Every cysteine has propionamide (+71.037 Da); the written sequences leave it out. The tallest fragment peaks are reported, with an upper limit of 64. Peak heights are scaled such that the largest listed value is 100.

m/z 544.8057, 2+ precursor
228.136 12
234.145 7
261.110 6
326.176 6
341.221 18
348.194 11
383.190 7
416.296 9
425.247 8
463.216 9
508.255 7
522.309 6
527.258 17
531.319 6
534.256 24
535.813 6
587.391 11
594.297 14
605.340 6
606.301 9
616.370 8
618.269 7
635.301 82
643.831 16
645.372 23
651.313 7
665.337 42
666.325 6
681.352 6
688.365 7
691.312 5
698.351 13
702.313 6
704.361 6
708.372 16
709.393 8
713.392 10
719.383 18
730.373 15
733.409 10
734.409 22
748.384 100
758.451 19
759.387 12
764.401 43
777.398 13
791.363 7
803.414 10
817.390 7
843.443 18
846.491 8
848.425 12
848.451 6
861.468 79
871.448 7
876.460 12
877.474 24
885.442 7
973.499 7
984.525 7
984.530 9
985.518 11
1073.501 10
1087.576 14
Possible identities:
1. NLLITADNSK - secure, 99%
Mass error: +8.7 ppm
Intensity explained: 39%
Source protein: Sodium-driven chloride bicarbonate exchanger (SLC4A10, Q6U841)
Residues: 1096-1105
Organism: Homo sapiens
Order not fixed by the main ion series: N1-L2, S9-K10
Ion assignments:
m/z 748.384: y7
m/z 635.301: y6
m/z 861.468: y8
m/z 534.256: y5
m/z 843.443: y8-H2O
m/z 341.221: b3
m/z 730.373: y7-H2O
m/z 228.136: b2
m/z 348.194: y3
m/z 463.216: y4
m/z 234.145: y2
m/z 618.269: y6-NH3

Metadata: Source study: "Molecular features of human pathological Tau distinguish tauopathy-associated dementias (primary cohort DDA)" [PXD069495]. The sample material stems from Homo sapiens. Experimental condition: material: cerebral cortex; clinical group: chronic traumatic encephalopathy; extract: sarkosyl-insoluble fraction. Digestion: trypsin. The spectra were recorded on timsTOF Pro.